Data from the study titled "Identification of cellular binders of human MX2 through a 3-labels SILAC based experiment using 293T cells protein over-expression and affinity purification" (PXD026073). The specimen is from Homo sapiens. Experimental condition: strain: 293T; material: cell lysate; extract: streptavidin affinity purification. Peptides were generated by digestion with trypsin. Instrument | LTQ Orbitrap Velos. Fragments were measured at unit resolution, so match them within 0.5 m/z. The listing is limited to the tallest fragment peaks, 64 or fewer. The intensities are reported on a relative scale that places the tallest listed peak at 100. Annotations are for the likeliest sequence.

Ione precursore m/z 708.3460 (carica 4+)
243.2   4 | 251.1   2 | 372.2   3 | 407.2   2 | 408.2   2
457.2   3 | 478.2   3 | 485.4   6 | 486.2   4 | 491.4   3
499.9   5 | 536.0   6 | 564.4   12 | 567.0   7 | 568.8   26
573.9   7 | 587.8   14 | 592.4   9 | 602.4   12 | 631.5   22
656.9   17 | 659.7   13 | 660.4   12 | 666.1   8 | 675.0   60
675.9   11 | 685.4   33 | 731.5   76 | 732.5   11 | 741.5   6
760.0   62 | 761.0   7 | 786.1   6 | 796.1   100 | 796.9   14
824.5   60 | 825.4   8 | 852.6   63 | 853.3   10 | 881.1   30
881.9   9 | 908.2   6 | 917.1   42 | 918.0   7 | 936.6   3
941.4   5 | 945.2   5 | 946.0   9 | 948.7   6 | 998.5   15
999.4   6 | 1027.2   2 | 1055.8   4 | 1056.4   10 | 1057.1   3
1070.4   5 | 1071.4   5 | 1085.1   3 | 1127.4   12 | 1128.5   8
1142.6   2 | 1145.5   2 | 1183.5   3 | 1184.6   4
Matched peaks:
y10^2 573.9
y12^2 675.0
y13^2 731.5
y14^2 796.1
y15^2 852.6
y15^3 568.8
y16^2 917.1
y18^2 1056.4
b5 592.4
b8^2 499.9
b9 1127.4
b11^2 685.4
b9^2 or a5 564.4
y5 or y11^2 631.5
y17^3 or y12-H2O^2 666.1
b8 or y17^2 998.5
Proposed peptide: GK(cam)VSYQDYEIEISDASEVEKEINK 30%; else (cam)-GKVSYQDYEIEISDASEVEKEINK 15%; else GKVSYQDYEIEISDASEVEK(cam)EINK 5%; else GKVSYQDYEIE(cam)ISDASEVEKEINK 5%
The doubt is over which residue is modified.
Neutral mass: 2829.355 Da